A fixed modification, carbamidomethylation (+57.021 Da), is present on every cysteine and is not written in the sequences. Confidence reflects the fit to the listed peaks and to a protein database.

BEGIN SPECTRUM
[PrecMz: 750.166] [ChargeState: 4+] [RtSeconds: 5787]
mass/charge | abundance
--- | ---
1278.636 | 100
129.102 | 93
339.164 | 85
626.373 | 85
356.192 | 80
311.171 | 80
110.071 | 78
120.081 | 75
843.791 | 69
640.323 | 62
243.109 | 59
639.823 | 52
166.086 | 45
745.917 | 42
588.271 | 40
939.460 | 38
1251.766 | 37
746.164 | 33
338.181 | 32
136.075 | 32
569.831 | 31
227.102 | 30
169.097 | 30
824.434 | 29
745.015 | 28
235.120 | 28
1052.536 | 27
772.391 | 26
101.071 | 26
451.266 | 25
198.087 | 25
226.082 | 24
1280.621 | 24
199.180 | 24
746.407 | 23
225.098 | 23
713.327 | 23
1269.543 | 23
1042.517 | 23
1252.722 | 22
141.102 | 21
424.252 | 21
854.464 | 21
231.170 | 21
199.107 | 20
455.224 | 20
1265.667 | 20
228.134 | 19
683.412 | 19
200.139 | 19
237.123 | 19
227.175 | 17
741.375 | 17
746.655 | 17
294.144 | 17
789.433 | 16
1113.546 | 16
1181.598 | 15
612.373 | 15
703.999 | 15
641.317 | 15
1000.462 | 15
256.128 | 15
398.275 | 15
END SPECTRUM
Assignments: 166.09 (y1 +F) | 237.12 (y2 +A) | 824.43 (y8) | 939.46 (y9 +N(deam)) | 1052.54 (y10 +L) | 1181.60 (y11 +E) | 1278.64 (y12 +P) | 639.82 (y12(2+)) | 843.79 (y26(3+)) | 243.11 (b2 +QN) | 356.19 (b3 +I) | 225.10 (b2-H2O) | 226.08 (b2-NH3) | 338.18 (b3-H2O) | 339.16 (b3-NH3) | 451.27 (b4-H2O) | 101.07 (a1) | 745.92 (precursor-NH3(4+)) | 141.10 (internal PA-CO) | 169.10 (internal PA) | 199.11 (internal PE-CO) | 199.18 (internal II-CO) | 200.14 (internal AK) | 227.10 (internal PE) | 227.18 (internal II) | 228.13 (internal NI) | 256.13 (internal PAS) | 398.28 (internal GKVI) | 120.08 (imm(F)) | 640.32 (y12(2+) 13C) | 746.16 (precursor-NH3(4+) 13C)
Possible sequences:
1. QNIIPASTGAAKAVGKVIPELN(deam)GKLTGMAF - 0.90
PTMs: deamidation on N22
Molecular formula: C134H225N35O40S
Theoretical neutral mass: 2996.6369 Da
Intensity explained: 54%
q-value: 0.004
Organism: Homo sapiens
Observed mass: 2996.635 Da
Order not fixed by the main ion series: Q1-N2, P5-I18, G23-M28

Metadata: Species: Homo sapiens. Recorded for this sample: material: prefrontal cortex, sarkosyl-insoluble filament extract; clinical group: FTLD-TDP type C; extract: sarkosyl-insoluble, chymotrypsin digest; fraction: 5. Peptides were produced with chymotrypsin as the protease. Data were collected with HCD fragmentation on Q Exactive Plus.